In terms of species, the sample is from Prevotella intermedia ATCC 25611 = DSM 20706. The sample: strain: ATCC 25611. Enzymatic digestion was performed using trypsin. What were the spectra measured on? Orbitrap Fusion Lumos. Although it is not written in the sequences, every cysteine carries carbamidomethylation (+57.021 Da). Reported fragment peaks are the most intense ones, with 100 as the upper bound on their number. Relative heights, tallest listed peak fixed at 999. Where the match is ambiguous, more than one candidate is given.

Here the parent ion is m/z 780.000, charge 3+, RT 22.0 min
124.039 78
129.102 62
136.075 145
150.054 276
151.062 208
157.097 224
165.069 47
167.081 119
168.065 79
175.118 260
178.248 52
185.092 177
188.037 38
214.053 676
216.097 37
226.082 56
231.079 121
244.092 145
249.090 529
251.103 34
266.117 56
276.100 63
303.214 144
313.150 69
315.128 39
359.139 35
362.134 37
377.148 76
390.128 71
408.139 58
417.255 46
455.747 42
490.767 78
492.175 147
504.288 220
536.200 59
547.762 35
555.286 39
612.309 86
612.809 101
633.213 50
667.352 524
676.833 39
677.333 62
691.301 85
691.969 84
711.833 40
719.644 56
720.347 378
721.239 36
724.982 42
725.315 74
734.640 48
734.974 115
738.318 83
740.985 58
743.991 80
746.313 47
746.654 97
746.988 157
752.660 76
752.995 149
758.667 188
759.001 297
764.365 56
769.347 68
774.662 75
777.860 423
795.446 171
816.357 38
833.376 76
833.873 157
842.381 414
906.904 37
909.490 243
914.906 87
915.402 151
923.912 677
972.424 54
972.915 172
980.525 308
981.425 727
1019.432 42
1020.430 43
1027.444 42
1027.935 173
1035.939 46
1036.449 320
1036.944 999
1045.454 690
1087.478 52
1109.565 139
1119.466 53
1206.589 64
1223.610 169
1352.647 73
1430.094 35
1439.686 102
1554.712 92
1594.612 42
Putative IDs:
* TM[Oxidation]QDYEDSENEANKYSNKR - confident
Modifications: oxidation on M2
Theoretical neutral mass: 2336.9815 Da
Intensity explained: 74%
Backbone bonds with an ion: 18 of 18
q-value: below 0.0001
Precursor neutral mass: 2336.978 Da
Peak assignments: imm(Y) at 136.08 | y1+ at 175.12 | b2-CH4SO+ at 185.09 | int QD-CO at 216.10 | b2-H2O+ at 231.08 | int QD at 244.09 | b2+ at 249.09 | int YS at 251.10 | int M[Oxidation]Q at 276.10 | y2+ at 303.21 | b3-CH4SO+ at 313.15 | int NEA at 315.13 | b3-H2O+ at 359.14 | b3+ at 377.15 | int DYE-H2O at 390.13 | int DYE at 408.14 | y3+ at 417.26 | y8++ at 490.77 | b4+ at 492.18 | y4+ at 504.29 | int QDYE at 536.20 | y9++ at 555.29 | y10++ at 612.31 | y10++ iso1 at 612.81 | y5+ at 667.35 | y11++ at 676.83 | y11++ iso1 at 677.33 | y12-NH3++ at 711.83 | y12++ at 720.35 | y18+++ at 746.31 | y18+++ iso1 at 746.65 | y18+++ iso2 at 746.99 | precursor-CH4SO+++ at 758.67 | precursor-CH4SO+++ iso1 at 759.00 | y13-NH3++ at 769.35 | y13++ at 777.86 | y6+ at 795.45 | y14-H2O++ at 833.38 | y14-NH3++ at 833.87 | y14++ at 842.38 | y7+ at 909.49 | y15-H2O++ at 914.91 | y15-NH3++ at 915.40 | y15++ at 923.91 | y16-H2O++ at 972.42 | y16-NH3++ at 972.92 | y8+ at 980.53 | y16++ at 981.43 | y17-H2O++ at 1036.45 | y17-NH3++ at 1036.94 | y17++ at 1045.45 | y9+ at 1109.57 | y10-NH3+ at 1206.59 | y10+ at 1223.61 | y11+ at 1352.65 | y12+ at 1439.69 | y13+ at 1554.71